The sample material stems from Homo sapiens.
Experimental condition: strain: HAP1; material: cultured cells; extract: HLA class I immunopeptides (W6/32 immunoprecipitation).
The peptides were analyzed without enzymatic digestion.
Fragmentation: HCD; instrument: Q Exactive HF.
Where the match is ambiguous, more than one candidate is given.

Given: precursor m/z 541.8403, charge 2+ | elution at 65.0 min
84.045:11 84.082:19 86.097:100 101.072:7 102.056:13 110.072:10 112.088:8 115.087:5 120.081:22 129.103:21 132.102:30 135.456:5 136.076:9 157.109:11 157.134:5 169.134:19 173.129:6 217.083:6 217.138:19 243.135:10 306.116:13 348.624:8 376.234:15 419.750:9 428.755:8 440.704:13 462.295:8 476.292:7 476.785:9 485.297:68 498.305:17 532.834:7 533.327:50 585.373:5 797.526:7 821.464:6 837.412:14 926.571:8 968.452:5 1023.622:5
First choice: RELVPRSIL
Certainty: near certain, 99%
Modified residues: none
Elemental formula: C48H87N15O13
Calculated mass: 1081.6608 Da
Precursor mass error: +4.9 ppm
Intensity explained: 49%
Bond coverage: 6 of 8
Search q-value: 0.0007
Species: Homo sapiens
Neutral mass: 1081.666 Da
Order not shown by the fragments: L3-V4, P5-R6
Peak identities:
84.045 11 Imm-E-H2O
84.082 19 ?
86.097 100 Imm-L/I
101.072 7 ?
102.056 13 Imm-E
110.072 10 ?
112.088 8 Imm-R-NH3
115.087 5 ?
120.081 22 ?
129.103 21 ?
132.102 30 y1
135.456 5 ?
136.076 9 ?
157.109 11 ?
157.134 5 ?
169.134 19 ?
173.129 6 ?
217.083 6 ?
217.138 19 ?
243.135 10 internal EL
306.116 13 ?
348.624 8 ?
376.234 15 b6 2+
419.750 9 b7 2+
428.755 8 ?
440.704 13 ?
462.295 8 ?
476.292 7 b8 2+
476.785 9 ?
485.297 68 ?
498.305 17 b4
532.834 7 parent-H2O 2+
533.327 50 parent-NH3 2+
585.373 5 y5
797.526 7 y7
821.464 6 b7-NH3
837.412 14 ?
926.571 8 y8
968.452 5 ?
1023.622 5 ?